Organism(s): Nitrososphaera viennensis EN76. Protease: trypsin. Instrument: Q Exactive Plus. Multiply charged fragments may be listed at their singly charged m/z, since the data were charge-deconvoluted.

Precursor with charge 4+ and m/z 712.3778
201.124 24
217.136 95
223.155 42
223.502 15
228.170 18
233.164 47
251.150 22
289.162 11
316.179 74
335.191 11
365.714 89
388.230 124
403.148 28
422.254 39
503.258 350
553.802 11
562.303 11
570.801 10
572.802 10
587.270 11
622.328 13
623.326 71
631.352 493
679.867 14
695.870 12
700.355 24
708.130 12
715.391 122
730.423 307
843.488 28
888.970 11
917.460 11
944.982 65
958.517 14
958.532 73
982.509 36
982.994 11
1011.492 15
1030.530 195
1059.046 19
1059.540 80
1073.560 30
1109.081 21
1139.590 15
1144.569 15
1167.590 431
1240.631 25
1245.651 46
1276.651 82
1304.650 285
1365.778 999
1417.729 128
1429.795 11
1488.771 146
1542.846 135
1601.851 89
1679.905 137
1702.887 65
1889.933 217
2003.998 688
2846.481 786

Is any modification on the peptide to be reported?
No modifications to list.

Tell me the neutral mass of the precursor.
Using (m/z − 1.00728) × 4, the mass is 2845.482 Da.

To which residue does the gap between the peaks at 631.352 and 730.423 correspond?
The match is valine (V): gap 99.071, residue mass 99.068.

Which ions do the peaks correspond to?
289.162: y2 +NR
388.230: y3 +V
503.258: y4 +D
631.352: y5 +K
316.179: y5^2+
730.423: y6 +V
365.714: y6^2+
422.254: y7^2+ +I
958.532: y8 +D
1073.560: y9 +D
572.802: y10^2+ +A
1245.651: y11 +T
623.326: y11^2+
679.867: y12^2+ +I
715.391: y13^2+ +A
1542.846: y14 +I
1679.905: y15 +H
1030.530: b9
1167.590: b10 +H
1304.650: b11 +H
1417.729: b12 +I
1488.771: b13 +A
1601.851: b14 +I
1702.887: b15 +T
944.982: b17^2+ +AD
2003.998: b18 +D
1059.046: b19^2+ +I
233.164: a2
1139.590: a10
1276.651: a11
708.130: precursor-NH3^4+
2846.481: precursor
223.155: internal IH-CO
228.170: internal VK
251.150: internal IH
403.148: internal TADD

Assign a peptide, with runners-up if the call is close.
FLQERGEGIHHIAITADDIVKDVNR [99%]

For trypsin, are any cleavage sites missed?
The number of missed sites is 2: after R5 and K21.

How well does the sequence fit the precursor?
We calculate m/z 712.3781, so the error is -0.5 ppm.

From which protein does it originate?
Methylmalonyl-CoA epimerase (NVIE_028610, A0A060HPR9), residues 66 to 90.

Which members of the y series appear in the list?
y2, y3, y4, y5, y6, y7, y8, y9, y10, y11, y12, y13, y14 and y15.